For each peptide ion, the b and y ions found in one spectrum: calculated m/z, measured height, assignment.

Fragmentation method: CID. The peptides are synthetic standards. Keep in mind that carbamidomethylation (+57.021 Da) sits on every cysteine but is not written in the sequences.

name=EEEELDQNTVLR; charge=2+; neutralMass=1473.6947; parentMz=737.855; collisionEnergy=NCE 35
259.092(13) b2+
288.203(29) y2+
387.271(21) y3+
388.135(8) b3+
423.227(1) y7++
479.769(2) y8++
488.319(25) y4+
517.178(6) b4+
544.291(3) y9++
602.362(38) y5+
608.812(17) y10++
630.262(20) b5+
673.333(7) y11++
730.421(20) y6+
745.289(2) b6+
845.448(100) y7+
873.347(8) b7+
958.532(40) y8+
987.390(7) b8+
1087.574(15) y9+
1088.438(13) b9+
1187.506(11) b10+
1216.617(8) y10+
1300.590(9) b11+
1345.659(2) y11+
$$$$

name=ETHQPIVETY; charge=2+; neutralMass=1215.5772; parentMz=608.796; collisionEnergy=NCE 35
182.081(20) y1+
231.098(3) b2+
283.129(73) y2+
297.138(1) b5++
353.680(1) b6++
368.156(1) b3+
403.214(3) b7++
412.171(29) y3+
467.735(10) b8++
496.215(19) b4+
511.240(26) y4+
518.259(100) b9++
544.275(2) y9++
706.352(39) b6+
721.377(12) y6+
805.420(82) b7+
849.435(2) y7+
934.463(86) b8+
986.494(2) y8+
1035.510(19) b9+
1087.542(1) y9+
$$$$

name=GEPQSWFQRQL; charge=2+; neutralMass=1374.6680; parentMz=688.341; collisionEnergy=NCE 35
260.160(1) y2+
284.124(1) b3+
412.183(1) b4+
416.262(7) y3+
499.215(2) b5+
544.320(4) y4+
558.765(2) b9++
595.309(100) y9++
622.794(16) b10++
691.389(1) y5+
832.362(3) b7+
877.468(3) y6+
960.421(3) b8+
964.500(5) y7+
1092.558(1) y8+
1116.522(3) b9+
1189.611(1) y9+
1244.581(1) b10+
$$$$

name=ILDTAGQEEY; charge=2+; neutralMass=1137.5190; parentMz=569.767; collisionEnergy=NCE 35
182.081(40) y1+
227.175(2) b2+
311.124(14) y2+
342.202(15) b3+
440.166(29) y3+
514.287(36) b5+
625.246(39) y5+
696.284(22) y6+
699.367(58) b7+
797.331(12) y7+
828.410(41) b8+
912.358(2) y8+
957.452(100) b9+
$$$$

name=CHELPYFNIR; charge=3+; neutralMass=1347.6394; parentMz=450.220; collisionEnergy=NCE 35
175.119(5) y1+
201.627(2) y3++
214.073(1) b3++
270.615(1) b4++
275.161(42) y4++
288.203(12) y2+
298.097(3) b2+
319.142(32) b5++
400.673(60) b6++
402.246(60) y3+
405.219(59) y6++
427.139(8) b3+
474.208(76) b7++
526.282(2) y8++
531.229(13) b8++
540.224(36) b4+
549.314(100) y4+
637.276(26) b5+
712.378(17) y5+
800.340(29) b6+
809.430(3) y6+
947.408(1) b7+
$$$$

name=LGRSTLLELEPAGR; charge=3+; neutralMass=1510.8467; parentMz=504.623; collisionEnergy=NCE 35
152.092(1) y3++
164.111(1) b3++
171.113(1) b2+
175.119(1) y1+
200.619(6) y4++
232.140(2) y2+
258.150(1) b5++
265.140(1) y5++
303.178(3) y3+
314.692(1) b6++
321.682(5) y6++
327.214(1) b3+
371.235(5) b7++
386.203(3) y7++
400.230(71) y4+
414.246(1) b4+
435.756(21) b8++
442.745(3) y8++
492.298(25) b9++
499.287(1) y9++
515.294(1) b5+
529.273(24) y5+
549.811(1) y10++
556.819(100) b10++
593.327(1) y11++
605.346(1) b11++
628.378(5) b6+
640.864(1) b12++
642.357(12) y6+
669.375(1) b13++
671.378(1) y12++
741.462(6) b7+
771.400(5) y7+
870.504(10) b8+
884.484(1) y8+
983.588(2) b9+
1112.631(3) b10+
$$$$

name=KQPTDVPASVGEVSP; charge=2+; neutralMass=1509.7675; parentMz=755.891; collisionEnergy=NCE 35
257.161(1) b2+
302.171(1) y3+
354.214(1) b3+
419.227(1) b8++
431.214(1) y4+
455.261(2) b4+
488.235(3) y5+
512.277(1) b10++
570.288(4) b5+
587.304(2) y6+
605.309(9) b12++
654.843(33) b13++
669.357(37) b6+
674.336(3) y7+
698.359(100) b14++
745.373(1) y8+
766.409(1) b7+
837.446(4) b8+
842.425(36) y9+
924.479(3) b9+
941.494(4) y10+
1023.547(12) b10+
1056.521(1) y11+
1080.568(2) b11+
1157.568(1) y12+
1209.611(5) b12+
1254.621(6) y13+
1308.679(20) b13+
1382.680(1) y14+
1395.711(3) b14+
$$$$

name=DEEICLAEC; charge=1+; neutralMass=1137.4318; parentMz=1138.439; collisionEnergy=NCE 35
374.119(2) b3+
379.128(1) y3+
487.203(2) b4+
492.212(3) y4+
647.234(7) b5+
652.243(18) y5+
760.318(28) b6+
765.327(5) y6+
831.355(59) b7+
894.370(3) y7+
960.398(100) b8+
1023.412(2) y8+
$$$$

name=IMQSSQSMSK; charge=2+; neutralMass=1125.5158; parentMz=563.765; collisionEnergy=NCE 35
234.145(7) y2+
245.132(23) b2+
290.642(1) y5++
334.158(1) y6++
365.185(5) y3+
373.190(18) b3+
377.674(1) y7++
441.703(41) y8++
452.217(15) y4+
460.222(6) b4+
507.223(20) y9++
547.254(7) b5+
580.276(9) y5+
667.308(17) y6+
675.313(6) b6+
754.340(61) y7+
762.345(2) b7+
882.399(100) y8+
893.386(7) b8+
980.418(3) b9+
1013.439(6) y9+
$$$$

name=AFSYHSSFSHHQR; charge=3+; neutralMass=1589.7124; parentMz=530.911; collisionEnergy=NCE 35
175.119(1) y1+
219.113(7) b2+
220.622(2) y3++
289.151(2) y4++
303.178(3) y2+
306.145(4) b3+
332.667(2) y5++
406.202(1) y6++
440.236(8) y3+
449.718(3) y7++
464.203(1) b8++
469.208(2) b4+
493.234(14) y8++
561.763(25) y9++
576.249(3) b10++
577.295(1) y4+
606.267(2) b5+
643.295(19) y10++
644.778(2) b11++
664.327(2) y5+
686.811(100) y11++
693.299(1) b6+
708.808(1) b12++
760.345(5) y12++
780.331(1) b7+
811.396(1) y6+
898.428(2) y7+
927.400(1) b8+
985.460(2) y8+
1014.432(1) b9+
1122.519(1) y9+
1151.490(1) b10+
$$$$

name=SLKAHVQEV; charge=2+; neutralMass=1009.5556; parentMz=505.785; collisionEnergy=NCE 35
201.123(10) b2+
247.129(6) y2+
269.161(1) b5++
306.161(1) y5++
318.695(1) b6++
329.218(3) b3+
375.187(10) y3+
382.724(15) b7++
400.255(6) b4+
405.727(25) y7++
447.246(100) b8++
462.269(4) y8++
474.256(11) y4+
537.314(20) b5+
611.315(9) y5+
636.383(36) b6+
682.352(17) y6+
764.441(34) b7+
810.447(23) y7+
893.484(2) b8+
$$$$

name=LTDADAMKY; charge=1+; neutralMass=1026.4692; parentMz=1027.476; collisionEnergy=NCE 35
310.176(8) y2+
330.166(4) b3+
401.203(13) b4+
441.217(19) y3+
512.254(40) y4+
516.230(23) b5+
587.267(69) b6+
627.281(14) y5+
698.318(52) y6+
718.308(100) b7+
813.345(23) y7+
846.403(59) b8+
914.392(5) y8+
$$$$

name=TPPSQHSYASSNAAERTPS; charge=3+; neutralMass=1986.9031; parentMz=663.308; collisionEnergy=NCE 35
199.108(1) b2+
203.103(7) y2+
295.151(1) y5++
296.160(1) b3+
304.150(2) y3+
330.669(1) y6++
366.188(1) y7++
368.175(1) b7++
383.193(1) b4+
423.209(2) y8++
449.706(1) b8++
460.251(11) y4+
466.725(1) y9++
485.225(5) b9++
510.241(2) y10++
511.251(2) b5+
528.741(2) b10++
545.760(2) y11++
572.257(3) b11++
589.294(21) y5+
627.291(1) y12++
629.278(11) b12++
648.310(3) b6+
700.315(12) b14++
731.368(12) y7+
735.342(1) b7+
739.337(1) y14++
764.837(11) b15++
803.366(1) y15++
842.887(17) b16++
845.411(7) y8+
893.411(100) b17++
895.409(38) y17++
898.405(1) b8+
932.443(3) y9+
943.935(1) y18++
969.442(4) b9+
1019.475(2) y10+
1056.474(1) b10+
1090.512(1) y11+
1143.506(1) b11+
1253.576(1) y12+
1257.549(1) b12+
1328.587(1) b13+
1340.608(1) y13+
1399.624(1) b14+
$$$$

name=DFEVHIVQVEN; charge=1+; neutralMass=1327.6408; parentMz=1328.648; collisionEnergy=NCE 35
392.145(1) b3+
489.230(1) y4+
491.214(2) b4+
588.299(1) y5+
628.273(34) b5+
701.383(1) y6+
741.357(83) b6+
838.442(15) y7+
840.425(67) b7+
937.510(8) y8+
968.484(60) b8+
1066.553(2) y9+
1067.552(100) b9+
1196.595(79) b10+
1213.621(12) y10+
$$$$